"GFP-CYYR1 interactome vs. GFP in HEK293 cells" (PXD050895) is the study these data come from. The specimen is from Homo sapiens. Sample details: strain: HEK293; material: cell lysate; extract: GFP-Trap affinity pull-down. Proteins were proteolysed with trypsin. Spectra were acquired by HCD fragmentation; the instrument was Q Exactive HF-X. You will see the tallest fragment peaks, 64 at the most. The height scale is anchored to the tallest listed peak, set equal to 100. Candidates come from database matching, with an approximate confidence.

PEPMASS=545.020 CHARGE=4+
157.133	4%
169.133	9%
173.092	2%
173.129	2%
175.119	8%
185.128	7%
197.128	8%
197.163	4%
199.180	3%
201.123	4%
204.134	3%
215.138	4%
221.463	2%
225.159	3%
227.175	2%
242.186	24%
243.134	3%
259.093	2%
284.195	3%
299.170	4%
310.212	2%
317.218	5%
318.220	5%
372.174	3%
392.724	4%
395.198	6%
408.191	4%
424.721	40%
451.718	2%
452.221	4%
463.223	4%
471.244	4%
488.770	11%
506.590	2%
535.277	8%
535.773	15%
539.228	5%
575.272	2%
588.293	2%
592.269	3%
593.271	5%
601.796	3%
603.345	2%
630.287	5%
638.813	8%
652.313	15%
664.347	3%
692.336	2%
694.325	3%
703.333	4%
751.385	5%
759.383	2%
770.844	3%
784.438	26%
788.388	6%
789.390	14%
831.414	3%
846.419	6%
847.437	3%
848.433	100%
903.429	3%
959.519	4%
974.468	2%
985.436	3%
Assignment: LEEVLSTEGAEENGNSDKKK (high)
Formula: C89H149N25O38
Monoisotopic mass: 2176.0495 Da
Cleavages seen: 5 of 19
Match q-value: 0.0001
From protein: Protein phosphatase 1G (PPM1G, O15355)
Position in protein: 522-541
Species: Homo sapiens
Matched peaks:
- y12^2+, 638.81
- y12-NH3^2+, 630.29
- y13^2+, 703.33
- a2, 215.14
- b4, 471.24
- y11-NH3^2+, 601.80
- b3, 372.17
- b2, 243.13
- y13-H2O^2+, 694.33
Probable co-eluting peptide: IANPVEGSSGR (2+, m/z 543.78): y1 175.12, b2 185.13, b3 299.17, y5 463.22, y6 592.27, y8 788.39